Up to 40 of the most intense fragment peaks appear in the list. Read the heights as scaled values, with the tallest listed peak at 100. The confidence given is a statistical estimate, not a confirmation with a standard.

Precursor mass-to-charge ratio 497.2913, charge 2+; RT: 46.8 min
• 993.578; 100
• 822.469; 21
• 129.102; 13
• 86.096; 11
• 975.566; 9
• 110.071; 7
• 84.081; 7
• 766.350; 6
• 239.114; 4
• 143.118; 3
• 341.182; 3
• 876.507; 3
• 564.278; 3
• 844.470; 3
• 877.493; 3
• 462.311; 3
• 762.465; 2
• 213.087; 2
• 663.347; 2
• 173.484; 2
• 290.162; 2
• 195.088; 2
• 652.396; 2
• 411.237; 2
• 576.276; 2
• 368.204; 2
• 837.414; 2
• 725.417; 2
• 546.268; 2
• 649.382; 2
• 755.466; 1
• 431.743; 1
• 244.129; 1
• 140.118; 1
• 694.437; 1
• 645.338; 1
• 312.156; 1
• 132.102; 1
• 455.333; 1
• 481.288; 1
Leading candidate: HTLPDVKAL (secure, 99%)
Modifications: none
Molecular formula: C45H76N12O13
Mass error: +2.6 ppm
Share of listed intensity explained: 60%
Backbone bonds with an ion: 4 of 8
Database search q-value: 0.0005
Source protein: G2/M phase-specific E3 ubiquitin-protein ligase (G2E3, Q7L622)
Location: 602-610
Observed mass: 992.568 Da
Residues whose order the peaks leave open: H1-T2, L3-D5, K7-A8
Ion assignments: 84.08 immonium K-NH3; 86.10 immonium L/I; 110.07 immonium H; 132.10 y(1); 239.11 b(2); 431.74 b(8)++; 546.27 b(5)-H2O; 564.28 b(5); 645.34 b(6)-H2O; 663.35 b(6); 755.47 y(7); 844.47 b(8)-H2O; 993.58 precursor

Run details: The sample is from Homo sapiens. Sample conditions: run type: fraction series; strain: SK-N-MC expressing HLA-A*02:01; material: cells; health: Ewing sarcoma; treatment: untreated; extract: HLA class I peptides (bb7.2 immunoprecipitation); fraction: 8. Digestion enzyme: none used. Measurements were performed with Orbitrap Fusion as the instrument.